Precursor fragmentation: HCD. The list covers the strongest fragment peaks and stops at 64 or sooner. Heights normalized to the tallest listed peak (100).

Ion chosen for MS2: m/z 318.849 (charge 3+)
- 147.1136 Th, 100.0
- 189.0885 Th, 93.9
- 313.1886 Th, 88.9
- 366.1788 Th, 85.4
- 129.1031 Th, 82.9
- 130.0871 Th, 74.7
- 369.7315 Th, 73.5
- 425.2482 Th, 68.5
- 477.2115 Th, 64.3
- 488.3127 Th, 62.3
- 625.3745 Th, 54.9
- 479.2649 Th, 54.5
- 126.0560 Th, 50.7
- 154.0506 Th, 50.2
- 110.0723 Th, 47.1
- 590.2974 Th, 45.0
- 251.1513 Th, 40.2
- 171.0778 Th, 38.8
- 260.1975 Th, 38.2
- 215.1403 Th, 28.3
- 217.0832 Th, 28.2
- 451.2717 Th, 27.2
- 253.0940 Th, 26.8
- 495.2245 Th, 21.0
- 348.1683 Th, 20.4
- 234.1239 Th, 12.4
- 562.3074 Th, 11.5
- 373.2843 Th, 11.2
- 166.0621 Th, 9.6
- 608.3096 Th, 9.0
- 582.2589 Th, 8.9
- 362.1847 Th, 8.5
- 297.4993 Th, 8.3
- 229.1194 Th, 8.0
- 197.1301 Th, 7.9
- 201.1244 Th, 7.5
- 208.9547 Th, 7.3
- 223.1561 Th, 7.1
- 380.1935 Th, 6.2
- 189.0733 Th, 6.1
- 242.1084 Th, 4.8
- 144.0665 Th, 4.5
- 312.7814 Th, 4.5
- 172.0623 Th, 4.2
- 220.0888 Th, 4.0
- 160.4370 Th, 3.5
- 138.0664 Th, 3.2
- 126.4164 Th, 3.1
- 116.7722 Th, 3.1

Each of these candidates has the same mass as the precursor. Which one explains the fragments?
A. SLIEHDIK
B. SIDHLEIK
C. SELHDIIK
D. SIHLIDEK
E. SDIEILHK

The answer is C. In terms of matched b and y ions, the counts are 4 for A, 4 for B, 10 for C, 3 for D and 1 for E.

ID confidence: 0.99
Peak identities: 110.0723: immonium H, 129.1031: y1-H2O, 130.0871: y1-NH3, 147.1136: y1, 189.0885: a2, 201.1244: internal-DI-CO, 217.0832: b2, 223.1561: internal-LH-CO, 229.1194: internal-DI, 251.1513: internal-LH, 253.0940: internal-HD, 260.1975: y2, 313.1886: y5^2+, 348.1683: b6^2+, 362.1847: internal-ELH-H2O, 366.1788: internal-LHD, 369.7315: y6^2+, 373.2843: y3, 380.1935: internal-ELH, 425.2482: y7-H2O^2+, 479.2649: internal-LHDI, 488.3127: y4, 495.2245: internal-ELHD, 582.2589: b5, 625.3745: y5